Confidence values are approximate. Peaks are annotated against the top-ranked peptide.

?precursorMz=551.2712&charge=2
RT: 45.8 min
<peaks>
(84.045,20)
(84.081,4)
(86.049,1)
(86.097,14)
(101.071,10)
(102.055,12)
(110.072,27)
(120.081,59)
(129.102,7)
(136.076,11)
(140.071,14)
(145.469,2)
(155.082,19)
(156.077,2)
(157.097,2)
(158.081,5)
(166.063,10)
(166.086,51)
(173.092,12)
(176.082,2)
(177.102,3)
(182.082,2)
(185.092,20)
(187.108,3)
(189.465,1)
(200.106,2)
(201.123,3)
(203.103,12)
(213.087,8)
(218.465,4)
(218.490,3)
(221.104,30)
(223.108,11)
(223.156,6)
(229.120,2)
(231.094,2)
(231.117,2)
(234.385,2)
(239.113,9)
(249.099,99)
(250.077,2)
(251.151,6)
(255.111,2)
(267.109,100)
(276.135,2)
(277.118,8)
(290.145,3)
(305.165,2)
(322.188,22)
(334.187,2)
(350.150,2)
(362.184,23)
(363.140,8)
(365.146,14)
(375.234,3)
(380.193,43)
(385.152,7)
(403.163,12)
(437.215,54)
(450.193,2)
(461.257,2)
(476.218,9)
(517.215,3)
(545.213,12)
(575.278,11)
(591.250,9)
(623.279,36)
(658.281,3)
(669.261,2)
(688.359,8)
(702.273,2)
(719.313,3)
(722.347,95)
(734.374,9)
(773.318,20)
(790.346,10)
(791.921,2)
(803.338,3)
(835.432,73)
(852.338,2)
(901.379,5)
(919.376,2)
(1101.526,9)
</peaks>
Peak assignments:
  267.11 b2
  249.10 b2-18
  722.35 y6
  835.43 y7
  120.08 imm(F)
  437.22 y3
  166.09 y1
  380.19 b3
  623.28 y5
  110.07 imm(H)
  362.18 b3-18
  322.19 y2
  84.05 imm(E-18)
  86.10 imm(L/I)
  102.06 a1
  1101.53 parent
  239.11 a2
  251.15 int(HI)
  223.16 int(HI-28)
  305.17 y2-17
Ranking: {"EHIVADDRF": "99%"}
Modifications: none
Formula: C48H72N14O16
Monoisotopic mass: 1100.5251 Da
Mass error: +2.5 ppm
Matched intensity: 66%
Bonds covered: 6 of 8
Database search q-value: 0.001
Measured neutral mass: 1100.528 Da
Order not shown by the fragments: E1-H2, A5-D6

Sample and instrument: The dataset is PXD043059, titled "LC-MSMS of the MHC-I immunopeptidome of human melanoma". Species of origin: Homo sapiens. Note that the peptides were measured with no protease digestion. Mass spectrometer used: orbitrap.